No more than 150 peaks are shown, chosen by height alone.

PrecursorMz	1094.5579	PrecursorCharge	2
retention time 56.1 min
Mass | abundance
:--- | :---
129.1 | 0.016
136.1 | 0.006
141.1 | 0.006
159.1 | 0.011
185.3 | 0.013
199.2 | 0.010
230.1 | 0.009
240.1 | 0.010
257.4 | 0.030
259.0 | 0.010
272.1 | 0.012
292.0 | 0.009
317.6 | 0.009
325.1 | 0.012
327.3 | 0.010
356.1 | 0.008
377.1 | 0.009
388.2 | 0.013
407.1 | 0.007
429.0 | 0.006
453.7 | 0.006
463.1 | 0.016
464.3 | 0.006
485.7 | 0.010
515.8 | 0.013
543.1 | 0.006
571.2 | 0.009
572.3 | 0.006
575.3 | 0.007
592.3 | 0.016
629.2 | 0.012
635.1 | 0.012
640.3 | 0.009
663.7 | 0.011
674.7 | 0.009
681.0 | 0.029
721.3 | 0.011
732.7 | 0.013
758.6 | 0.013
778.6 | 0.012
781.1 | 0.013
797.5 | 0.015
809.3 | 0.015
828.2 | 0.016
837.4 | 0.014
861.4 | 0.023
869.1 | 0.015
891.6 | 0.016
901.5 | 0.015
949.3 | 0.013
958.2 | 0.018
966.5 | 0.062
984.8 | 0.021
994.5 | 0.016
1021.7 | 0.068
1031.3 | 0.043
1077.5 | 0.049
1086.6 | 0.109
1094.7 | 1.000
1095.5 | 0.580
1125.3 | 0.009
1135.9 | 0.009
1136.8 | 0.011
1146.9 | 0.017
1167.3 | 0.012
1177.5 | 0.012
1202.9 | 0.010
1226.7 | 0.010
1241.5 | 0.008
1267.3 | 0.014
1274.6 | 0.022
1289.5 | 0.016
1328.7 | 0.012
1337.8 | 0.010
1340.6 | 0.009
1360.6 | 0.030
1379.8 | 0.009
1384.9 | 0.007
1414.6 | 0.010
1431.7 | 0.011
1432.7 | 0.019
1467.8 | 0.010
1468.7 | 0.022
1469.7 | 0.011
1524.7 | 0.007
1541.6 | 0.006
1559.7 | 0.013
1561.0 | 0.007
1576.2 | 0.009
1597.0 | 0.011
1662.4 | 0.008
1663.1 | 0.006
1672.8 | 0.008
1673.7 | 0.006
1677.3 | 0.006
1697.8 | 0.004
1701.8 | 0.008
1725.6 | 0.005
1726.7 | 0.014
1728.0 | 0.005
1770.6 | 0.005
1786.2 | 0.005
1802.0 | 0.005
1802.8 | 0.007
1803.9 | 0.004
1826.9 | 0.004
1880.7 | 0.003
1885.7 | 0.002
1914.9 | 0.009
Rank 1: KEEELQAALARVEEESTQK - near certain
Elemental formula: C91H154N26O36; Monoisotopic mass: 2187.1019 Da; Bond coverage: 11 of 18; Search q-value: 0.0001; Source protein: Myosin-9 (myh9.S, A0A1L8GGP5); Residues: 1081-1099; Measured neutral mass: 2187.101 Da; Residues the ladder does not order: K1-E2, L9-R11, V12-E13, S16-K19
Marked peaks: y17++ at 966.5 | y12 at 1360.6 | y12++ at 681.0 | b7 at 828.2 | y5 at 592.3 | b9-H2O at 994.5 | y11 at 1289.5 | y4 at 463.1 | y16++ at 901.5 | y8 at 949.3 | y14 at 1559.7 | b5 at 629.2 | y13 at 1431.7 | y6 at 721.3 | b13 at 1467.8 | b2-H2O at 240.1 | y13-NH3 at 1414.6 | a2 at 230.1 | y15 at 1672.8 | y5-NH3 at 575.3 | y15 isotope at 1673.7 | y14-H2O at 1541.6 | y4 isotope at 464.3 | b15 at 1725.6 | y16 at 1802.0 | a15 at 1697.8

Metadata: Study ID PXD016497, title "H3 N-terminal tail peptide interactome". The specimen is from Xenopus laevis. Experimental condition: material: egg extract; extract: biotinylated H3.3 N-terminal tail peptide pull-down, streptavidin beads. Proteins were subjected to digestion with trypsin. Setup: Orbitrap Fusion, HCD. Fragment masses are of low resolution, good to about 0.5 m/z.